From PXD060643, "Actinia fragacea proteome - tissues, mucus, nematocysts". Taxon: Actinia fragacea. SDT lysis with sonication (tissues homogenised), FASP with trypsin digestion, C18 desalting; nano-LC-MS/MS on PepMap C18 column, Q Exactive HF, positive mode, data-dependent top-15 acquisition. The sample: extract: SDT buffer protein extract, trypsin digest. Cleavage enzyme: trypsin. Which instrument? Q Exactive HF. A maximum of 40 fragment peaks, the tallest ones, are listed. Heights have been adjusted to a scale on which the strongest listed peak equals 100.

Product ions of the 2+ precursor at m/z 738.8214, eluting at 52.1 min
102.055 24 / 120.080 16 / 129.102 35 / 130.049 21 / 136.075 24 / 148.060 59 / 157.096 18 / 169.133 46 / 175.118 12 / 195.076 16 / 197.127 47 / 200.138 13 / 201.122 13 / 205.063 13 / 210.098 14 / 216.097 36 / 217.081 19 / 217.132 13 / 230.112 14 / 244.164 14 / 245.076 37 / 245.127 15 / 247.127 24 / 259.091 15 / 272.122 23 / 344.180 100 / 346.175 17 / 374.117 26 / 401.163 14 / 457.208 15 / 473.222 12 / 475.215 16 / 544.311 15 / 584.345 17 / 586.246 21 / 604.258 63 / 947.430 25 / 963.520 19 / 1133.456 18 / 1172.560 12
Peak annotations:
m/z 148.060: y(1) +E
m/z 247.127: y(2) +V
m/z 344.180: y(3) +P
m/z 473.222: y(4) +E
m/z 947.430: y(8)
m/z 157.096: b(2) +GV
m/z 272.122: b(3) +D
m/z 401.163: b(4) +E
m/z 1133.456: b(10)
m/z 130.049: y(1)-H2O
m/z 129.102: a(2)
m/z 346.175: int. PFT
m/z 374.117: int. DEE
m/z 475.215: int. EPFT
m/z 604.258: int. PFTEE
m/z 102.055: immonium E
m/z 120.080: immonium F
Peptide: GVDEEPFTEEPVE, probability 0.99
Molecular formula: C64H93N13O27; Calculated monoisotopic mass: 1475.6304 Da; Bond coverage: 8 of 12; Precursor neutral mass: 1475.628 Da